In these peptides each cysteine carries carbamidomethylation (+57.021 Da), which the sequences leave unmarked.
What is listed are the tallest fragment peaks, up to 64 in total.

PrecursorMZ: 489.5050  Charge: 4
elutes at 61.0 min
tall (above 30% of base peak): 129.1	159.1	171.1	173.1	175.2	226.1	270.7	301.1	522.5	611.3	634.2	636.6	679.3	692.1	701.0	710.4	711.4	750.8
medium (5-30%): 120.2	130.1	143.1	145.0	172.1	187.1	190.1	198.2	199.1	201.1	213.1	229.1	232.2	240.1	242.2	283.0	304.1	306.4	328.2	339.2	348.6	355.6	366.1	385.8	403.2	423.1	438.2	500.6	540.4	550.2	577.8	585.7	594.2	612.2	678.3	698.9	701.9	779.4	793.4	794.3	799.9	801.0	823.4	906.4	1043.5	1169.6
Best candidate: DGQIKFPDGSSIVAHVER
How sure: 99%
Molecular formula: C85H135N25O28 | Calculated monoisotopic mass: 1953.9908 Da | Explained intensity: 34% | Species: Mycolicibacterium smegmatis | Precursor neutral mass: 1953.991 Da | Residues the ladder does not order: D1-G2, I4-F6, D8-S11
Fragment assignments: 611.3 y5, 710.4 y6, 270.7 y4^2, 173.1 b2, 175.2 y1, 634.2 y12^2, 711.4 y6 13C, 301.1 b3, 540.4 y4, 585.7 y11^2, 304.1 y2, 306.4 y5^2, 403.2 y3, 145.0 a2, 423.1 y12^3, 283.0 b3-H2O, 612.2 y5 13C, 1169.6 y11, 823.4 y7, 120.2 Imm-F

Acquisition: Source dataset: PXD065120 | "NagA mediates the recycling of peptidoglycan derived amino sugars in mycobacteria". The specimen is from Mycolicibacterium smegmatis. Experimental condition: material: whole cells; medium: Middlebrook 7H9; time: mid-exponential phase (OD600 0.8); genotype: nagA deletion mutant. The peptides come from proteins digested with trypsin. Tandem mass spectra were obtained on Orbitrap Fusion. MS2 resolution: low (0.5 m/z tolerance).